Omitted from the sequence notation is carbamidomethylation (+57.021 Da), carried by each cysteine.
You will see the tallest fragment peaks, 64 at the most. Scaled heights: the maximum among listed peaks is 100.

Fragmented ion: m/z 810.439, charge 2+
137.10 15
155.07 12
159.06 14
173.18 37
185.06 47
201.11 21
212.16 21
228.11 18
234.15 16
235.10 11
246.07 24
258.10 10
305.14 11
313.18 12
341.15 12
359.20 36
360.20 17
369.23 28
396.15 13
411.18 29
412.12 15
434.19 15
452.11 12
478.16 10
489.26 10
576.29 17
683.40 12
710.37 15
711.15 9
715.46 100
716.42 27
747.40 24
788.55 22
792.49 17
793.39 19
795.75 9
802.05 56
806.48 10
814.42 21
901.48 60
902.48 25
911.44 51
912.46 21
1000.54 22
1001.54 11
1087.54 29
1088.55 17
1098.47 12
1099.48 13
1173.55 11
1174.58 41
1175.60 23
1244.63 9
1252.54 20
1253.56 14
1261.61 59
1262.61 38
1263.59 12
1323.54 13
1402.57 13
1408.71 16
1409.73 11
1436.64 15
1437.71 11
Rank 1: TGSISSSVSVPAK[+8.0142]PER[+10.0083] (confidence 99%)
Modified residues: a heavy SILAC label on K13 and a heavy SILAC label on R16
Elemental formula: C55[13C]12H116N14[15N]6O25
Taxon: Homo sapiens
Precursor neutral mass: 1618.863 Da
Order not shown by the fragments: T1-G2, P11-K13, P14-E15
Labelled peaks: 159.06 is b2 | 185.06 is y1 | 228.11 is b3-H2O | 246.07 is b3 | 341.15 is b4-H2O | 359.20 is b4 | 411.18 is y3 | 715.46 is y6 | 716.42 is y6 isotope | 806.48 is b9 | 814.42 is y7 | 901.48 is y8 | 902.48 is y8 isotope | 1000.54 is y9 | 1001.54 is y9 isotope | 1087.54 is y10 | 1088.55 is y10 isotope | 1174.58 is y11 | 1175.60 is y11 isotope | 1244.63 is y12-NH3 | 1261.61 is y12 | 1262.61 is y12 isotope

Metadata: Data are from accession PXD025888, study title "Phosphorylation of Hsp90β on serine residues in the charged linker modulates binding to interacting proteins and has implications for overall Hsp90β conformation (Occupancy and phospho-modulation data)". organism=Homo sapiens. The experiment used Orbitrap Fusion as its mass spectrometer. Fragments were measured at unit resolution, so match them within 0.5 m/z.